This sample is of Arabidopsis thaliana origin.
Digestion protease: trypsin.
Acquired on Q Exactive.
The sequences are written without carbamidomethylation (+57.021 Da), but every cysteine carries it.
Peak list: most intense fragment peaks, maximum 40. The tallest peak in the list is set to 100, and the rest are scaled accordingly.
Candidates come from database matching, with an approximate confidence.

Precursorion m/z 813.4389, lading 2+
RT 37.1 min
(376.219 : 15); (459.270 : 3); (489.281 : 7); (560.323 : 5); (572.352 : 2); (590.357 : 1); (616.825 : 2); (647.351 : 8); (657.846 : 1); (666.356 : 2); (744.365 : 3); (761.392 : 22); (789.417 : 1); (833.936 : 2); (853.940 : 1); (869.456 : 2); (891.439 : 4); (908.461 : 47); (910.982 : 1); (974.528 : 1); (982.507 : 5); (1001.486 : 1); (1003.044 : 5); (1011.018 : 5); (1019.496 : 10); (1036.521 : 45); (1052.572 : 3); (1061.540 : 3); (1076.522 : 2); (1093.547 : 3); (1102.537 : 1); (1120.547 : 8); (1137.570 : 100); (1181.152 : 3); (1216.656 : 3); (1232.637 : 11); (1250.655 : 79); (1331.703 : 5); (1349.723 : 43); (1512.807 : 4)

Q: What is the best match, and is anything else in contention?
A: IYVLTQFNSASLNR - 0.99

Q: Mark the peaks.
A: 489.281 y4; 560.323 y5; 572.352 b5-H2O; 590.357 b5; 616.825 y11-H2O++; 647.351 y6; 666.356 y12-H2O++; 744.365 y7-NH3; 761.392 y7; 891.439 y8-NH3; 908.461 y8; 1019.496 y9-NH3; 1036.521 y9; 1137.570 y10; 1232.637 y11-H2O; 1250.655 y11; 1331.703 y12-H2O; 1349.723 y12

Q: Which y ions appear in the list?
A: y4, y5, y6, y7, y8, y9, y10, y11 and y12.